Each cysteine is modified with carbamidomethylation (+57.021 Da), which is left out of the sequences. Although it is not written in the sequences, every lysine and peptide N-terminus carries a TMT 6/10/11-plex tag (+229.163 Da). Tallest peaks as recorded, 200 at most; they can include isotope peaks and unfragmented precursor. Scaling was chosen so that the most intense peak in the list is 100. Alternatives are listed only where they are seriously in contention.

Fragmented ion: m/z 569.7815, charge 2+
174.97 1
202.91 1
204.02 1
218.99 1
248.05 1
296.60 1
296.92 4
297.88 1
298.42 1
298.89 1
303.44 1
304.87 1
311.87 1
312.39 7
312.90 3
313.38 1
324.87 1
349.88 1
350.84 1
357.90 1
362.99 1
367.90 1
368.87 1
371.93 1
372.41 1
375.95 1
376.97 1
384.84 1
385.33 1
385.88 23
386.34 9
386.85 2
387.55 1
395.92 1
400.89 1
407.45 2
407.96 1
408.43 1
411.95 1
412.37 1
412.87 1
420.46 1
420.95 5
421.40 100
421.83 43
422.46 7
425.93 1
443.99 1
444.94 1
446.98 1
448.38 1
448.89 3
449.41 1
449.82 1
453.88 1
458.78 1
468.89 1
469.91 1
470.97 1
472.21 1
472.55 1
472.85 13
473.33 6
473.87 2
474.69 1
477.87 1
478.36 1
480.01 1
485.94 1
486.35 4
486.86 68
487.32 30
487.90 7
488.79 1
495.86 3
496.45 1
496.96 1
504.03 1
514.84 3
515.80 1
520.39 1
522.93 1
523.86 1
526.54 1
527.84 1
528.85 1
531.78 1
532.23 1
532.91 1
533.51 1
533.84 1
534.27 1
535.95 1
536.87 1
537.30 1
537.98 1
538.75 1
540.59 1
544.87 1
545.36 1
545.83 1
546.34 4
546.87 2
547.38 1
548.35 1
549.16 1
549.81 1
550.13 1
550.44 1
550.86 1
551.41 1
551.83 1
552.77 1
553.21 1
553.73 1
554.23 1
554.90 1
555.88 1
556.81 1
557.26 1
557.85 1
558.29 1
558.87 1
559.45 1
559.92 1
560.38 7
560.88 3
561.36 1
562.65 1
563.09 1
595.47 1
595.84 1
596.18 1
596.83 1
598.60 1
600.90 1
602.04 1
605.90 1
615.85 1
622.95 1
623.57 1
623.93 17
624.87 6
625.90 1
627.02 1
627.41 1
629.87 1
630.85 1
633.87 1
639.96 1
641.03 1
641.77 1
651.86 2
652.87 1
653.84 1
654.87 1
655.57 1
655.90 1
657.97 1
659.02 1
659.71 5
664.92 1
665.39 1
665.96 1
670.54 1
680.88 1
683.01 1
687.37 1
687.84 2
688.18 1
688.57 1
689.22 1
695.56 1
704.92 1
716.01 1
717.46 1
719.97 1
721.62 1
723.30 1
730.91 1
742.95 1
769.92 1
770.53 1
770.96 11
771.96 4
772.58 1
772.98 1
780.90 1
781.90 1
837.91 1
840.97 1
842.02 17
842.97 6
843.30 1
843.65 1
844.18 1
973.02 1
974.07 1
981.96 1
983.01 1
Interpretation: AGEHFAMF
Estimated probability: 0.85
PTMs: only the fixed ones
Elemental formula: C50[13C]4H76N11[15N]O13S
Monoisotopic mass: 1137.5480 Da
Cleavages seen: 4 of 7
From protein: Galactose-3-O-sulfotransferase 3 (GAL3ST3, Q96A11)
Residues: 193-200
Protein's organism: Homo sapiens
Observed mass: 1137.548 Da
Identified fragments:
| m/z | ion |
|---|---|
| 296.92 | y2 |
| 385.88 | b5^2 |
| 421.40 | b6^2 |
| 486.86 | b3 |
| 514.84 | y4 |
| 515.80 | y4 iso1 |
| 560.38 | precursor-H2O^2 |
| 623.93 | b4 |
| 624.87 | b4 iso1 |
| 770.96 | b5 |
| 771.96 | b5 iso1 |
| 842.02 | b6 |
| 842.97 | b6 iso1 |

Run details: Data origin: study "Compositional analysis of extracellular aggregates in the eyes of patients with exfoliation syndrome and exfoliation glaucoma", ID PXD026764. Sample from Homo sapiens. Enzyme: trypsin. Fragmentation by CID; spectra measured on Orbitrap Fusion. Fragments were measured at unit resolution, so match them within 0.5 m/z.